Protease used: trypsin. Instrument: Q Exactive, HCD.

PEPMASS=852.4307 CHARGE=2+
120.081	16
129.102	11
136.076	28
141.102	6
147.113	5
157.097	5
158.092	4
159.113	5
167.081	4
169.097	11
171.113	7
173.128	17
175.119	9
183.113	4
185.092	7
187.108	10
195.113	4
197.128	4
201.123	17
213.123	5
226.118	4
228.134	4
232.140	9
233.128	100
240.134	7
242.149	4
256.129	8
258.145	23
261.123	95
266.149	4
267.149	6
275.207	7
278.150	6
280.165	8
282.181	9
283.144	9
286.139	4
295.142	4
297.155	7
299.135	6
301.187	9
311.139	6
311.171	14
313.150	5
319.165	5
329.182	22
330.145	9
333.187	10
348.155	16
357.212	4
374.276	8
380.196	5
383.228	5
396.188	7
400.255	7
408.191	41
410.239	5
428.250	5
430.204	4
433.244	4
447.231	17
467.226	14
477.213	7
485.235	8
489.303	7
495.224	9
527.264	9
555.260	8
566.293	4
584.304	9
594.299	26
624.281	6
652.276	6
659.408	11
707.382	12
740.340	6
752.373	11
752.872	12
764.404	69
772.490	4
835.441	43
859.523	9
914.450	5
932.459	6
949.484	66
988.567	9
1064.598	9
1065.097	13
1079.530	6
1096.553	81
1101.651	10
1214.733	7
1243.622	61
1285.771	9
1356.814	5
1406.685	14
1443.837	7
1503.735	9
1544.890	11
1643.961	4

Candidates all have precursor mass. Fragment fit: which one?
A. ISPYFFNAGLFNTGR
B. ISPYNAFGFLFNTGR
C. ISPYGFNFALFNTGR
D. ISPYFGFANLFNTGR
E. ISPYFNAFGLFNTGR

Pick A, ISPYFFNAGLFNTGR. Tally of matched b and y ions: 15 for A, 11 for B, 11 for C, 12 for D and 13 for E.

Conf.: 99%
Ions assigned:
175.119	y1 +R
232.140	y2 +G
333.187	y3 +T
447.231	y4 +N
594.299	y5 +F
707.382	y6 +L
764.404	y7 +G
835.441	y8 +A
949.484	y9 +N
1096.553	y10 +F
1243.622	y11 +F
1406.685	y12 +Y
1503.735	y13 +P
752.373	y13 2+
201.123	b2 +IS
158.092	y1-NH3
430.204	y4-NH3
932.459	y9-NH3
1079.530	y10-NH3
183.113	b2-H2O
280.165	b3-H2O
173.128	a2
157.097	int. SP-CO
167.081	int. SP-H2O
171.113	int. GL
185.092	int. SP
233.128	int. PY-CO
242.149	int. AGL
261.123	int. PY
267.149	int. FF-CO
283.144	int. YF-CO
295.142	int. FF
311.139	int. YF
330.145	int. SPY-H2O
348.155	int. SPY
408.191	int. PYF
495.224	int. SPYF
555.260	int. PYFF
740.340	int. PYFFNA
120.081	immonium F
136.076	immonium Y
752.872	y13 2+ iso1
Probably mixed in: VSLGAPASGTAVTSAALLESLGIDVKK (3+, m/z 852.48): y1 147.113, b2 187.108, y2 275.207, b4 357.212, y3 374.276, b5 428.250, y4 489.303, y6 659.408, y7 772.490, y8 859.523, y9 988.567, y10 1101.651, y11 1214.733, y12 1285.771, y13 1356.814, y14 1443.837, y15 1544.890, y16 1643.961